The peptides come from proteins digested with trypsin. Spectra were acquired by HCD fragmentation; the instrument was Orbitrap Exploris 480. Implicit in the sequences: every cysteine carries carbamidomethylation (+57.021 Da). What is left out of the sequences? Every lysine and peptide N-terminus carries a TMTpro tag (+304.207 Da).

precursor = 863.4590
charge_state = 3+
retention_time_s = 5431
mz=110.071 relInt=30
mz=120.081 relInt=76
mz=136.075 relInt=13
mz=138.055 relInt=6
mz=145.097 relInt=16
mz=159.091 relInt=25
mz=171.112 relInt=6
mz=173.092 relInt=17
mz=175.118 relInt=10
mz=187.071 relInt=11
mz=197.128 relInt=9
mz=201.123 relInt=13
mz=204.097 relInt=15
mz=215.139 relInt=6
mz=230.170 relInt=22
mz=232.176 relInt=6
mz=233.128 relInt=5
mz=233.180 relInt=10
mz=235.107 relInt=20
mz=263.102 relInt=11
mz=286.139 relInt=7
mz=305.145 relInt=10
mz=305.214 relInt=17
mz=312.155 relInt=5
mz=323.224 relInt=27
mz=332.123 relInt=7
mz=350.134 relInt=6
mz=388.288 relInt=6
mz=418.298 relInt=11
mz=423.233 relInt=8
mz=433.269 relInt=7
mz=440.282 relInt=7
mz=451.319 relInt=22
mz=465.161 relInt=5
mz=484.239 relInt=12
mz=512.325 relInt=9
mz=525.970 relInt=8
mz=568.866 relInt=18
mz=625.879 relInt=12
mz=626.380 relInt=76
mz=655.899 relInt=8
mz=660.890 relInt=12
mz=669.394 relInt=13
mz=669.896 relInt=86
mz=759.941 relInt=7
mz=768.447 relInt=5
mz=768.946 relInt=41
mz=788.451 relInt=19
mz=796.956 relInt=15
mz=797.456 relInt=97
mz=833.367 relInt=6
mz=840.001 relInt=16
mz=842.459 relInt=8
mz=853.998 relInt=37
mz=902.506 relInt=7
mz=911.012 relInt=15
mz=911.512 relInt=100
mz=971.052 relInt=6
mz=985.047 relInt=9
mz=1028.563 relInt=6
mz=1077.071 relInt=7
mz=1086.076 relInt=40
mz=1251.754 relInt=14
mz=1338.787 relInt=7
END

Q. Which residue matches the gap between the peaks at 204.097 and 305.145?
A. Delta = 101.048; match: threonine (T) (residue mass 101.048).

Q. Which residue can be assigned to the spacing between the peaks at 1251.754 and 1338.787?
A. A residue mass of 87.032, that of serine (S), matches the observed gap of 87.033.

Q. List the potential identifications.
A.
1. QKTGLDSPTGIDFSDITAN	secure

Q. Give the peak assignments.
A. 120.08 (immonium F), 145.10 (internal TA-CO), 171.11 (internal GL), 173.09 (internal TA), 187.07 (y(2)-NH3), 197.13 (internal IT-H2O), 204.10 (y(2)), 215.14 (internal IT), 235.11 (internal FS), 263.10 (internal DF), 286.14 (internal GLD), 305.15 (y(3)), 305.21 (tag ion), 332.12 (internal DFS-H2O), 350.13 (internal DFS), 433.27 (b(1)), 465.16 (internal DFSD), 484.24 (internal PTGID), 512.33 (b(4)++), 568.87 (b(5)++), 626.38 (b(6)++), 660.89 (b(7)-H2O++), 669.90 (b(7)++), 759.94 (b(9)-H2O++), 768.95 (b(9)++), 788.45 (b(10)-H2O++), 797.46 (b(10)++), 854.00 (b(11)++), 902.51 (b(12)-H2O++), 911.51 (b(12)++), 985.05 (b(13)++), 1028.56 (b(14)++), 1077.07 (b(15)-H2O++), 1086.08 (b(15)++), 1251.75 (b(6)), 1338.79 (b(7))

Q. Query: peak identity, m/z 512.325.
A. What appears at m/z 512.325 is b(4)++, namely the first 4 residues (QKTG), charge 2+.

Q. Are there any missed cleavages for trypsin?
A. 1 altogether: after K2.

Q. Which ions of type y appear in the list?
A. y2 and y3.